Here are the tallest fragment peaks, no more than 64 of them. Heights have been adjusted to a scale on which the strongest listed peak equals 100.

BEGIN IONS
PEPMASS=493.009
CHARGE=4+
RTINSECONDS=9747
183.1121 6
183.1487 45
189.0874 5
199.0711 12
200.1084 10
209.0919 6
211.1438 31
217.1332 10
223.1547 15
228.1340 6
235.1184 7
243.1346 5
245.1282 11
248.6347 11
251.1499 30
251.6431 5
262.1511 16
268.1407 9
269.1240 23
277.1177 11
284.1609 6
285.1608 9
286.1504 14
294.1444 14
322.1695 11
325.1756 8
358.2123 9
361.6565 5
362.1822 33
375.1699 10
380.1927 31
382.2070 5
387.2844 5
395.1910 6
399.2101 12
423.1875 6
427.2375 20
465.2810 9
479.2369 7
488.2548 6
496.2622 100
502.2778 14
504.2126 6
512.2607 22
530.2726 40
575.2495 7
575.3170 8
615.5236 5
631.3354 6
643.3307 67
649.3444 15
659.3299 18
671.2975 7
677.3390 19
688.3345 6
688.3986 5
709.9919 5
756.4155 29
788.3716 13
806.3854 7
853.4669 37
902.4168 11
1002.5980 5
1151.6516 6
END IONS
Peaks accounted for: none
Top hit: none found

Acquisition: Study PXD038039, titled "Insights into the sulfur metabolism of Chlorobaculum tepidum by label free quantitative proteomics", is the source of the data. Sample origin: Chlorobaculum tepidum TLS. Experimental condition: material: whole cell lysate; time: 20 hours post incubation. Proteins were digested with trypsin. Dissociation method: HCD.